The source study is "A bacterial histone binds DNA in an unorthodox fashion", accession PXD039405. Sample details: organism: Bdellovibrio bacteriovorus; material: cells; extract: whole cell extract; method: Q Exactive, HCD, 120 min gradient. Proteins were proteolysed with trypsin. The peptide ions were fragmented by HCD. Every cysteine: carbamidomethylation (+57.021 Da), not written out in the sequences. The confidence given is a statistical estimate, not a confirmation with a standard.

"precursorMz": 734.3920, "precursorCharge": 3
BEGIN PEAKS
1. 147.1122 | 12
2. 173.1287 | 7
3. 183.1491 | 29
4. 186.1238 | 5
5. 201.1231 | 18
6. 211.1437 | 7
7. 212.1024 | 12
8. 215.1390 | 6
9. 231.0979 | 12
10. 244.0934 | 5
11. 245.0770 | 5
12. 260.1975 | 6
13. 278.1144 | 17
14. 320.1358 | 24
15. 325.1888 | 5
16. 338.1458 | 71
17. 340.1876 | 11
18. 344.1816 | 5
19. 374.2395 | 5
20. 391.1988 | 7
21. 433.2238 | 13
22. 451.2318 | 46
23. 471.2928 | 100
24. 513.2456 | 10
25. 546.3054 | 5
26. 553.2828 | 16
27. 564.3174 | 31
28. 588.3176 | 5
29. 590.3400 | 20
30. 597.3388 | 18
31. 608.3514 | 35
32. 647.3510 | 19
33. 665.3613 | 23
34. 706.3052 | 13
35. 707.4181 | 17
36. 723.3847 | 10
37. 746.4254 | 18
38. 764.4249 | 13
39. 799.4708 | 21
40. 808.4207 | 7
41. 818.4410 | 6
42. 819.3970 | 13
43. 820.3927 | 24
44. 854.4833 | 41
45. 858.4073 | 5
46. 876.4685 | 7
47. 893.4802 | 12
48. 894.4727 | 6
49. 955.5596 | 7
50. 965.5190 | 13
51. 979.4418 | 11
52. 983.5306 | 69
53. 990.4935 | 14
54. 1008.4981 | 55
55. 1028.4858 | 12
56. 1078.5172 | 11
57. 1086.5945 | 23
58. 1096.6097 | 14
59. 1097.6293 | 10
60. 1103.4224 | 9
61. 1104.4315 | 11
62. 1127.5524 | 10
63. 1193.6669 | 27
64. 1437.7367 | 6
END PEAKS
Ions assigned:
* 147.1122 = y1+
* 260.1975 = y2+
* 374.2395 = y3+
* 471.2928 = y4+
* 608.3514 = y5+
* 707.4181 = y6+
* 854.4833 = y7+
* 983.5306 = y8+
* 1096.6097 = y9+
* 1193.6669 = y10+
* 597.3388 = y10++
* 1437.7367 = y12+
* 338.1458 = b3+
* 451.2318 = b4+
* 564.3174 = b5+
* 665.3613 = b6+
* 764.4249 = b7+
* 893.4802 = b8+
* 1008.4981 = b9+
* 553.2828 = b10++
* 965.5190 = y8-H2O+
* 320.1358 = b3-H2O+
* 433.2238 = b4-H2O+
* 546.3054 = b5-H2O+
* 647.3510 = b6-H2O+
* 746.4254 = b7-H2O+
* 990.4935 = b9-H2O+
* 173.1287 = int(TV-CO)
* 183.1491 = int(PI-CO)
* 201.1231 = int(TV)
* 211.1437 = int(PI)
* 212.1024 = int(PN)
* 215.1390 = int(IT)
* 245.0770 = int(ED)
* 325.1888 = int(PNL)
* 340.1876 = int(PIE)
* 513.2456 = int(EFVH)
* 723.3847 = int(PIEFVH)
Call: EAHIITVEDPIEFVHPNLK
ID confidence: 0.99
Modifications: none | Formula: C101H157N25O30 | Monoisotopic mass: 2200.1528 Da | Matched intensity: 75% | Cleavages seen: 16 of 18 | Precursor neutral mass: 2200.154 Da | Order not shown by the fragments: E1-H3